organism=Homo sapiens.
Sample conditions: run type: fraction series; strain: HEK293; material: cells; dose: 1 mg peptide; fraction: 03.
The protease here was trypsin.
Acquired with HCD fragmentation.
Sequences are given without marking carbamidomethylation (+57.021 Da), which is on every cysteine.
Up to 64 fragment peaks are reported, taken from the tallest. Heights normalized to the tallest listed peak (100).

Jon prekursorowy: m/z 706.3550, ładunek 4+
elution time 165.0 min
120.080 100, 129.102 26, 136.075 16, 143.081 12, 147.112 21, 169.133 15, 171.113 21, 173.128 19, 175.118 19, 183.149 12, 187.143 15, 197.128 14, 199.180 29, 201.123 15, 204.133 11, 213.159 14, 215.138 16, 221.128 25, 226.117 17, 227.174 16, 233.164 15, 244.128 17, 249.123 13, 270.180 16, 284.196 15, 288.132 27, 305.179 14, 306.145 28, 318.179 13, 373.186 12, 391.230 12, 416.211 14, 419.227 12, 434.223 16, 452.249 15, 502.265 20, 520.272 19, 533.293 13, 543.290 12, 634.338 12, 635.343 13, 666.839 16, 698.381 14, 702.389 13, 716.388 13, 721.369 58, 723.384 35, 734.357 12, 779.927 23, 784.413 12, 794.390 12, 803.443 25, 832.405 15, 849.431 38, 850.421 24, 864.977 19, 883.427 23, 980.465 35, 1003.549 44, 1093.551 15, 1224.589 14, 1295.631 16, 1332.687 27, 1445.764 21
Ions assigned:
120.080 → F immonium
129.102 → y1-H2O
147.112 → y1
169.133 → internal PV-CO
171.113 → internal VA
187.143 → internal IT-CO
197.128 → internal PV
201.123 → y2-NH3
215.138 → internal IT
288.132 → b3-H2O
305.179 → y3
306.145 → b3
373.186 → internal LMQ
391.230 → a4
416.211 → y4-H2O
419.227 → b4
434.223 → y4
502.265 → b5-H2O
520.272 → b5
533.293 → y5
634.338 → y6
666.839 → y26^4+
698.381 → b7-H2O
716.388 → b7
721.369 → y7
832.405 → y8-NH3
849.431 → y8
980.465 → y9
1093.551 → y10
1224.589 → y11
1295.631 → y12
1332.687 → y26^2+
Candidate: ASFITPVPGGVGPM[Oxidation]TVAMLMQSTVESAK
Certainty: 0.98
Explained intensity: 55%; Cleavages seen: 16 of 27; Protein's organism: Homo sapiens; Neutral mass: 2821.391 Da